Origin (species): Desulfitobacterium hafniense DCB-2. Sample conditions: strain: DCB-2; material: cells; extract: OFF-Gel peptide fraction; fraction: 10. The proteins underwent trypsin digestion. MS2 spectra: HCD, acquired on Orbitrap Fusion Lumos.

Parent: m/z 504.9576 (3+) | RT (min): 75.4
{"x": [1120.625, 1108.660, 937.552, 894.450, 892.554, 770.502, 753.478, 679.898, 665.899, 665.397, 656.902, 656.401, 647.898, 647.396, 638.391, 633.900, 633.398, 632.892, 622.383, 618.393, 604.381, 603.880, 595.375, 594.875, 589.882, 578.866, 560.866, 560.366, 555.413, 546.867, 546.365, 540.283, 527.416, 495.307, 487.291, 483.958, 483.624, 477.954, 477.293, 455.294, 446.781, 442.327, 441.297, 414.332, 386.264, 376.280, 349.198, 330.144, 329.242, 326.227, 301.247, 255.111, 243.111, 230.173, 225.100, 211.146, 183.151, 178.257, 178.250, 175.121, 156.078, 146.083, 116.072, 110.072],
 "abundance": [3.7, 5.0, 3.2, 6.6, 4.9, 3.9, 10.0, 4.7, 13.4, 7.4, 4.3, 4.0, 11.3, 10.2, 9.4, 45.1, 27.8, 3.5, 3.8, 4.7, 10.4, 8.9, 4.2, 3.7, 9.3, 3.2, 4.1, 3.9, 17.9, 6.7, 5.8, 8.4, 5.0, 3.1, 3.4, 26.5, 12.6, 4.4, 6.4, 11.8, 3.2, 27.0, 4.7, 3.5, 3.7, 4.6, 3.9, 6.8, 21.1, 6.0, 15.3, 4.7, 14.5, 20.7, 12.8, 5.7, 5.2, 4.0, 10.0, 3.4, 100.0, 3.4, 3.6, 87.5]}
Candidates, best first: {"[TMT6plex]-VLLM[Oxidation]DRPLSSH": 0.99}
Theoretical neutral mass: 1511.8333 Da
Error: +11.7 ppm
Cleavages seen: 7 of 10
Protein match: ABC transporter related (Dhaf_3252, B8G1L8)
Peptide ends: one end was not made by the enzyme
Marked peaks: 110.07: Imm-H; 156.08: y1; 183.15: int. PL-CO; 211.15: int. PL; 225.10: y2-H2O; 230.17: tag ion; 243.11: y2; 301.25: a1; 329.24: b1; 330.14: y3; 414.33: a2; 442.33: b2; 483.62: p-CH4SO^3; 487.29: b6^2; 527.42: a3; 540.28: y5; 555.41: b3; 753.48: b5-CH4SO; 894.45: y8-CH4SO; 1120.63: y10-CH4SO